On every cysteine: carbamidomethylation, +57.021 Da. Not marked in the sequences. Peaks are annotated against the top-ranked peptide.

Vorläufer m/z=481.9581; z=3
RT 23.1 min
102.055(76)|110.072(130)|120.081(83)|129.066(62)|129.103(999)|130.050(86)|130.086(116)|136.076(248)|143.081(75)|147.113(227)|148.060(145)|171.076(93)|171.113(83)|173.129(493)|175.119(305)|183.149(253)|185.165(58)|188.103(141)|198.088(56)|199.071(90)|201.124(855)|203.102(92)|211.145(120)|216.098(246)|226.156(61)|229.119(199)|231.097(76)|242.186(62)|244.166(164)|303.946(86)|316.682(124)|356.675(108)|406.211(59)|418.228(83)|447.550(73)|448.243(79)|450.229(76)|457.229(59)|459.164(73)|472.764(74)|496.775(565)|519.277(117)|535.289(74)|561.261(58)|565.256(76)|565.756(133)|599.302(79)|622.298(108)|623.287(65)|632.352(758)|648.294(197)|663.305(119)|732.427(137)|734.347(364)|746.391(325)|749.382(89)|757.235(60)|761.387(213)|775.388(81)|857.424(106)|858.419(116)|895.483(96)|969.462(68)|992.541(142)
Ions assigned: y1-H2O (129.103) | y9²⁺ (496.775) | y1 (147.113) | y2 (244.166) | y9 (992.541) | y1-NH3 (130.086) | y8 (895.483) | y5 (599.302) | y8²⁺ (448.243) | imm E (102.055) | b2 (242.186) | y2-H2O (226.156)
Call: LKPLPPKAPEEPK (90%)
Modified residues: none
Theoretical neutral mass: 1442.8497 Da
Precursor mass error: +1.9 ppm
Explained intensity: 25%
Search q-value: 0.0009
Protein: Titin (Ttn, A2ASS6)
Protein's organism: Mus musculus
Order taken from the database: L1-K2, P3-L4, P6-A8, P9-E11

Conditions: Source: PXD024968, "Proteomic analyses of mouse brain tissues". The origin of the sample is Mus musculus. Digestion: trypsin. The peptide ions were fragmented by HCD; the mass spectrometer was Q Exactive HF.